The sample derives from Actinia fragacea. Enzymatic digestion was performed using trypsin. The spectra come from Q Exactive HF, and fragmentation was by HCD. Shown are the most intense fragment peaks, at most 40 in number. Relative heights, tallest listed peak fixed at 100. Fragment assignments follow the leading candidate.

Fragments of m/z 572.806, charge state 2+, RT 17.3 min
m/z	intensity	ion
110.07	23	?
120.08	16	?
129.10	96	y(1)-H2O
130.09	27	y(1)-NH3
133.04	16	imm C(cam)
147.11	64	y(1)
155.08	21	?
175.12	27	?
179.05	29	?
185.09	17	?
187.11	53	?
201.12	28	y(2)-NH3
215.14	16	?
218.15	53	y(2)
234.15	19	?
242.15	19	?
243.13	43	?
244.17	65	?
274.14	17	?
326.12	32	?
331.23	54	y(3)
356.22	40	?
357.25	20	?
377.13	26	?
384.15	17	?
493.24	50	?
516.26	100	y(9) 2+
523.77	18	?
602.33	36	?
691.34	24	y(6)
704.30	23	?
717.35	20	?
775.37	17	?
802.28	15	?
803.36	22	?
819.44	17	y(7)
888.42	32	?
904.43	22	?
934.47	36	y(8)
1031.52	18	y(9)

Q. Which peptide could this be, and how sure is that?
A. LPDKAC(cam)ELAK (very strong, 99%)

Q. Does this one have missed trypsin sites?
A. Total missed: 1 (after K4).

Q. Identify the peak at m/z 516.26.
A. What appears at m/z 516.26 is y(9) 2+, namely the last 9 residues (PDKACELAK), charge 2+.

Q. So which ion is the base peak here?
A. At m/z 516.26 the ion is y(9) 2+, which denotes the last 9 residues (PDKACELAK), charge 2+.